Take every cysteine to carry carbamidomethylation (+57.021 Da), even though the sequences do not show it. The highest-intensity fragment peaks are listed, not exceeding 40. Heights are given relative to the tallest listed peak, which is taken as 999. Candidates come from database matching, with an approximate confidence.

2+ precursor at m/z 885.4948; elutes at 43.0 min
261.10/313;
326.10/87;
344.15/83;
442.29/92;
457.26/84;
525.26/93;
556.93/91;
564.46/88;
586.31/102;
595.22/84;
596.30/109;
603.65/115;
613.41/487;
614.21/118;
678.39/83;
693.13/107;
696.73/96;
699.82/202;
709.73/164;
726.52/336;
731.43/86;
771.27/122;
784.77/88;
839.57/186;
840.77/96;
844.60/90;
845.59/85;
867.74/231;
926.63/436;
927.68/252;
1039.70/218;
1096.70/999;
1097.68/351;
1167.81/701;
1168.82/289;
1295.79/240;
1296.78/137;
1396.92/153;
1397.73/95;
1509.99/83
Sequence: MELTQAGLSILPIIDR [99%]
PTMs: none
Molecular formula: C78H136N20O24S
Monoisotopic mass: 1768.9757 Da
Bond coverage: 10 of 15
Observed mass: 1768.975 Da
Fragment matches:
261.10/313 [b2];
326.10/87 [?];
344.15/83 [?];
442.29/92 [?];
457.26/84 [b4-H2O];
525.26/93 [?];
556.93/91 [?];
564.46/88 [?];
586.31/102 [b5-NH3];
595.22/84 [?];
596.30/109 [y5-NH3];
603.65/115 [?];
613.41/487 [y5];
614.21/118 [y5 isotope];
678.39/83 [?];
693.13/107 [?];
696.73/96 [?];
699.82/202 [?];
709.73/164 [?];
726.52/336 [y6];
731.43/86 [b7];
771.27/122 [?];
784.77/88 [?];
839.57/186 [y7];
840.77/96 [y7 isotope];
844.60/90 [b8];
845.59/85 [?];
867.74/231 [?];
926.63/436 [y8];
927.68/252 [y8 isotope];
1039.70/218 [y9];
1096.70/999 [y10];
1097.68/351 [y10 isotope];
1167.81/701 [y11];
1168.82/289 [y11 isotope];
1295.79/240 [y12];
1296.78/137 [y12 isotope];
1396.92/153 [y13];
1397.73/95 [y13 isotope];
1509.99/83 [y14]

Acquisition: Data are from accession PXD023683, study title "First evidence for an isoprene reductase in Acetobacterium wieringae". Sample details: organism: enrichment culture (Acetobacterium wieringae and Comamonas sp.); material: cells; medium: H2/bicarbonate minimal medium; treatment: isoprene; time: 10 days. Protease: trypsin. MS instrument: Orbitrap Fusion Lumos | fragmentation: HCD. Fragments were measured at unit resolution, so match them within 0.5 m/z.